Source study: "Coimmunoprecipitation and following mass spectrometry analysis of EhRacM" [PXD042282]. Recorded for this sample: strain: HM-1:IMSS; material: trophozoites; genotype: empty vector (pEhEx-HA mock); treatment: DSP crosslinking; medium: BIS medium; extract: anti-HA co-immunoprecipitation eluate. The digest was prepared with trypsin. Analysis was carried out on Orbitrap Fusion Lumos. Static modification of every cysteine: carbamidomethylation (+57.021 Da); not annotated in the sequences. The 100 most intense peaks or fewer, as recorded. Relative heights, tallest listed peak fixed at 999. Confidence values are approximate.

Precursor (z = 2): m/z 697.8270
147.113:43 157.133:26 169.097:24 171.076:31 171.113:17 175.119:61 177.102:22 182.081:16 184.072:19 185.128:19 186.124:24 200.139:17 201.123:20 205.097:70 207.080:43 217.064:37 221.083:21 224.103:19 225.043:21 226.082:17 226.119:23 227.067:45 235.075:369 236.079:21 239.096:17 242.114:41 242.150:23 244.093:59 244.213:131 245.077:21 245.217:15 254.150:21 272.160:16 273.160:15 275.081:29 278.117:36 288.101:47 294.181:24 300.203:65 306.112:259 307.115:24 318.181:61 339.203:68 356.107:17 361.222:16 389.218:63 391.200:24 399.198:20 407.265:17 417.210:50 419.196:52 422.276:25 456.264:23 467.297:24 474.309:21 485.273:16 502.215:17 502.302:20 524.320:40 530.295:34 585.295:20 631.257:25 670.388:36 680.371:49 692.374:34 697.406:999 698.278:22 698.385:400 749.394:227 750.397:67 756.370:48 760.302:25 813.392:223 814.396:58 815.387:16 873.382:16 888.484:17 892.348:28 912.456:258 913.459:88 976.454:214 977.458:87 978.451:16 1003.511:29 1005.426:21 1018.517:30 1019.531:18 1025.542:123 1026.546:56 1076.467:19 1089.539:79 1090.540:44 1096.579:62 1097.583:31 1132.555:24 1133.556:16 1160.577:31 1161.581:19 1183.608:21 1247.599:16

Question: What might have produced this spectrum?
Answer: M(+15.99)SALYGGTYM(+15.99)LR
Conf.: 99%

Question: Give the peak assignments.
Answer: y1 (175.119), y6 (756.370), y7 (813.392), y8 (976.454), y9 (1089.539), y10 (1160.577), y11 (1247.599), b2 (235.075), b3 (306.112), b4 (419.196), y6-CH4SO (692.374), y7-CH4SO (749.394), y8-CH4SO (912.456), y9-CH4SO (1025.542), y10-CH4SO (1096.579), y11-CH4SO (1183.608), b2-CH4SO (171.076), b2-H2O (217.064), b3-CH4SO (242.114), b3-H2O (288.101), a2 (207.080), a3 (278.117), a4 (391.200), internal SAL-H2O (254.150), internal SAL (272.160), b2 isotope (236.079), b3 isotope (307.115), y7-CH4SO isotope (750.397), y7 isotope (814.396), y8-CH4SO isotope (913.459), y8 isotope (977.458), y9-CH4SO isotope (1026.546), y9 isotope (1090.540), y10-CH4SO isotope (1097.583), y10 isotope (1161.581)